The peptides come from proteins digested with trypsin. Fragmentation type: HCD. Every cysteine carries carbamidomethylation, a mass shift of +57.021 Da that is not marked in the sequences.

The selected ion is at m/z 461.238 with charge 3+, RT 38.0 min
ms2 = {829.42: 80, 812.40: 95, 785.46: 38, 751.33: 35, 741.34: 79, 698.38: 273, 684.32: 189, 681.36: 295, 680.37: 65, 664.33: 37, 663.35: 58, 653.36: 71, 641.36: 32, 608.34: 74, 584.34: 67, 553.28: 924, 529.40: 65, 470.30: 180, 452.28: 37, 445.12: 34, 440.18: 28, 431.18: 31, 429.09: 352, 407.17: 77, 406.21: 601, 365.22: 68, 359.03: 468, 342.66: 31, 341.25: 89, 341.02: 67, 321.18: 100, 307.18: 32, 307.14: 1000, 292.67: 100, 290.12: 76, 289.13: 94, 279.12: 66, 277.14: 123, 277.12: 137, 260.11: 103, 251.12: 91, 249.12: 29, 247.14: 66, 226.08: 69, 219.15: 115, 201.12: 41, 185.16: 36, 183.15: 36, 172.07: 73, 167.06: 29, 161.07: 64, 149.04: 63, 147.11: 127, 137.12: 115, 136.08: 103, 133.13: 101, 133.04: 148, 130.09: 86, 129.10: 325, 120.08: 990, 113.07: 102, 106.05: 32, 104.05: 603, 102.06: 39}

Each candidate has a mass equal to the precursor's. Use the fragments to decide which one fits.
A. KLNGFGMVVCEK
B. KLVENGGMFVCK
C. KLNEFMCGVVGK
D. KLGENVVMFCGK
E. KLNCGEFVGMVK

Best fit: B
b and y ions that find a matching peak: 1 for A, 16 for B, 1 for C, 4 for D and 2 for E.

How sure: firm
Peak labels:
102.06 imm. E
104.05 imm. M
120.08 imm. F
129.10 y1-H2O
130.09 y1-NH3
133.04 imm. C(cam)
147.11 y1
172.07 int NG
219.15 int FV-CO
247.14 int FV
251.12 int MF-CO
260.11 int VC
277.14 y4++
279.12 int MF
289.13 y2-H2O
290.12 y2-NH3
292.67 b5++
307.14 y2
321.18 b6++
341.25 b3
342.66 y5++
406.21 y3
407.17 int FVC
452.28 b4-H2O
470.30 b4
553.28 y4
584.34 b5
641.36 b6
680.37 b7-H2O
681.36 b7-NH3
684.32 y5
698.38 b7
741.34 y6
812.40 b8-NH3
829.42 b8